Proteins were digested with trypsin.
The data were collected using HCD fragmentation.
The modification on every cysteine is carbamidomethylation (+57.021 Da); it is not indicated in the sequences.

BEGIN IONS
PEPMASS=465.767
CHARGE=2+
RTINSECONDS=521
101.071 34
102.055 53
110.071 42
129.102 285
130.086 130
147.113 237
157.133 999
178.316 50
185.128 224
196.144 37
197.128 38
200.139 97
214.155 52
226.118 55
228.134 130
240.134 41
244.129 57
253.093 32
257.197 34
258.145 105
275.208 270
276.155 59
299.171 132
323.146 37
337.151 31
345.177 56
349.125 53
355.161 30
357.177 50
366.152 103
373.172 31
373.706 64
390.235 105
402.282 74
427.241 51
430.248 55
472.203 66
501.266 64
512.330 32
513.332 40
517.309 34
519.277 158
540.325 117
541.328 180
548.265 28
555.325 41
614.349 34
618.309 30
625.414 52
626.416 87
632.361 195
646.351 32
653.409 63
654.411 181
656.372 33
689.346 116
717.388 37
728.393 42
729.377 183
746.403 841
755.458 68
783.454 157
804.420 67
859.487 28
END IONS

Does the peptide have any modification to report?
None to report.

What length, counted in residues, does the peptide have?
Number of residues: 8.

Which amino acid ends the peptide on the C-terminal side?
Residue: lysine (K).

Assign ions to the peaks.
102.055 → E immonium
129.102 → y1-H2O
130.086 → y1-NH3
147.113 → y1
157.133 → a2
185.128 → b2
200.139 → int IN-CO
228.134 → int IN
244.129 → int DK
257.197 → y2-H2O
275.208 → y2
299.171 → b3
355.161 → int EDK-H2O
357.177 → int NLE
373.172 → int EDK
373.706 → y6^2+
390.235 → y3
430.248 → y7^2+
472.203 → int NLED
501.266 → y4-H2O
519.277 → y4
614.349 → y5-H2O
632.361 → y5
728.393 → y6-H2O
729.377 → y6-NH3
746.403 → y6
859.487 → y7

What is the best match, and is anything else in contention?
AINLEDKK
Confidence in the match: high, 99%

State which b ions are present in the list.
b2 and b3.